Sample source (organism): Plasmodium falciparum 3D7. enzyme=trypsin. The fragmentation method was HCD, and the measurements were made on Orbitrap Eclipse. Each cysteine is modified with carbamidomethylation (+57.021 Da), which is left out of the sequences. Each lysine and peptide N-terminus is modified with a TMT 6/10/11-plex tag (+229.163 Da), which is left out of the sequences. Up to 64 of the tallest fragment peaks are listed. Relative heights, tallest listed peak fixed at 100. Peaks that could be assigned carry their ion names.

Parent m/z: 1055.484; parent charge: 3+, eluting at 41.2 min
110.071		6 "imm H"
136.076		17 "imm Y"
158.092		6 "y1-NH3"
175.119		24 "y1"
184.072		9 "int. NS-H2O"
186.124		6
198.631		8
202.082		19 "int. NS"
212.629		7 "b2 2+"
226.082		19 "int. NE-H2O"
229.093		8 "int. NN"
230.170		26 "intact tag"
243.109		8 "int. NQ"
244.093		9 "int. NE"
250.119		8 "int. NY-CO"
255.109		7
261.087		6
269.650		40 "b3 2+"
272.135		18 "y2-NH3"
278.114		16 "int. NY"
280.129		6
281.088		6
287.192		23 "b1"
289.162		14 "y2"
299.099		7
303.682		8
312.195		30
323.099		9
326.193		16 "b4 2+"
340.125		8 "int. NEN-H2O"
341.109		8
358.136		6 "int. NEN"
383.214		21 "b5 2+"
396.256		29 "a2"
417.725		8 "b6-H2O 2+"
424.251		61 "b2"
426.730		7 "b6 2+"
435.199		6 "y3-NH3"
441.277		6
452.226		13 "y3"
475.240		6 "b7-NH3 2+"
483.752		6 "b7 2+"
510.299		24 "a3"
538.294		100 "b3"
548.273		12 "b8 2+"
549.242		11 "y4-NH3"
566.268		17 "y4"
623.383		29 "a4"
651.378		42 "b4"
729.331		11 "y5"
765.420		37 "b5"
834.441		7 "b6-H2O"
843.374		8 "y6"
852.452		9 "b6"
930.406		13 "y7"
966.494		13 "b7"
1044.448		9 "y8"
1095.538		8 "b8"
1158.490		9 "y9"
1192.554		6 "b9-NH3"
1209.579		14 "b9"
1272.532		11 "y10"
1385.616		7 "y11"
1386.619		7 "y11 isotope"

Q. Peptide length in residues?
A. Peptide length = 25 residues.

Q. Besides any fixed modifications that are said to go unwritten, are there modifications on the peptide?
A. Negative.

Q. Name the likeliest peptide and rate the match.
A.
- GHNINSNENVNQNDLNNNSNYNYNR (99%)

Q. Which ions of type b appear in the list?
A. b1, b2, b3, b4, b5, b6, b7, b8 and b9.